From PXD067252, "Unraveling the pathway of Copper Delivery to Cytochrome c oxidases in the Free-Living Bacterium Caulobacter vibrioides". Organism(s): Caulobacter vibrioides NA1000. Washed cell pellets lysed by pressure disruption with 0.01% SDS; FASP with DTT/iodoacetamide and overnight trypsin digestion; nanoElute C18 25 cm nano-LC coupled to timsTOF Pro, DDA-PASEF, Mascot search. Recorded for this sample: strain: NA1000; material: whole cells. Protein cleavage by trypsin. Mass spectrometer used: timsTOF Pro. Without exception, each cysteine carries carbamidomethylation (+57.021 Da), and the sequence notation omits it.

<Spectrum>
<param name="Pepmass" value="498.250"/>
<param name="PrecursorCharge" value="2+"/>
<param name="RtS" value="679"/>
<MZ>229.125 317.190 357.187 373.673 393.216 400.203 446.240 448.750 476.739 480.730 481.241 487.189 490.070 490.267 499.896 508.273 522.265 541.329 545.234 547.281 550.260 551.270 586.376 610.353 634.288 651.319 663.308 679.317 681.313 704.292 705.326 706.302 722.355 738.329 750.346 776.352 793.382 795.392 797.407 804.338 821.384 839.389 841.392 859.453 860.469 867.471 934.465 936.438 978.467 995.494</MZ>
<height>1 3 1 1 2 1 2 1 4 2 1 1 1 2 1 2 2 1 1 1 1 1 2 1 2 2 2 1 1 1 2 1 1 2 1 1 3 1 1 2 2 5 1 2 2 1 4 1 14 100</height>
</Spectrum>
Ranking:
* RTYEEAAR: 85%
Modifications: none | Theoretical neutral mass: 994.4832 Da | Matched intensity: 64% | Cleavages seen: 6 of 7 | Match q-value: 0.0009 | Protein: Small ribosomal subunit protein uS4 (rpsD, B8H053) | Organism: Caulobacter vibrioides | Measured neutral mass: 994.485 Da | Order not fixed by the main ion series: Y3-E4
Peaks accounted for: 317.190: y3, 446.240: y4, 522.265: a4, 550.260: b4, 679.317: b5, 738.329: y6, 750.346: b6, 793.382: a7, 804.338: b7-17, 821.384: b7, 839.389: y7, 995.494: precursor